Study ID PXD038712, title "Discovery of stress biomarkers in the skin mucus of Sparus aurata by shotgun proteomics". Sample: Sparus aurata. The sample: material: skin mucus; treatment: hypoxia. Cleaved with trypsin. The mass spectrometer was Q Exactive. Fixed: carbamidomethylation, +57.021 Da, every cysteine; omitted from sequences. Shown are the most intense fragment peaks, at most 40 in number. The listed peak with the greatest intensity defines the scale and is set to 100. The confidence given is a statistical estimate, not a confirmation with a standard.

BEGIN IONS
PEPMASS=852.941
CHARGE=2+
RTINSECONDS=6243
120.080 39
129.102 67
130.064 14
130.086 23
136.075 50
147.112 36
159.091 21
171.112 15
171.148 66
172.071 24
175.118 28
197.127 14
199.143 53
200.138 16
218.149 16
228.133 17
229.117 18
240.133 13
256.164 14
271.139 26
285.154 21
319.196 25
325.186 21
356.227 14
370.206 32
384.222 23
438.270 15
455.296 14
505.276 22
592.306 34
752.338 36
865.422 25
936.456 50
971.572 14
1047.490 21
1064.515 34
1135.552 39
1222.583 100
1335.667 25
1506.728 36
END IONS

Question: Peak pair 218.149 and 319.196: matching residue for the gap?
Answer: It works out to 101.047, which fits threonine (T) (residue mass 101.048).

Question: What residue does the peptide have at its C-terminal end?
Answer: It is lysine (K).

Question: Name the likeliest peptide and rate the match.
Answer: VVGNLSAQALCSWTAK
Reliability: secure, 99%

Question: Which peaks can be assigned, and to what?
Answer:
- y1-H2O, 129.10
- y1-NH3, 130.09
- y1, 147.11
- imm(W), 159.09
- a2, 171.15
- int GN, 172.07
- b2, 199.14
- y2-H2O, 200.14
- y2, 218.15
- int NL, 228.13
- b3, 256.16
- int VGN, 271.14
- int GNL, 285.15
- y3, 319.20
- b4, 370.21
- int VGNL, 384.22
- y4, 505.28
- y5, 592.31
- y6, 752.34
- y7, 865.42
- y8, 936.46
- y9-NH3, 1047.49
- y9, 1064.52
- y10, 1135.55
- y11, 1222.58
- y12, 1335.67
- y14, 1506.73

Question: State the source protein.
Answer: Intersectin 2b (ITSN2, A0A671UZT7), residues 780 to 795.

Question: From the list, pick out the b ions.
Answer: b2, b3 and b4.

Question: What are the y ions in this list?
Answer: y1, y2, y3, y4, y5, y6, y7, y8, y9, y10, y11, y12 and y14.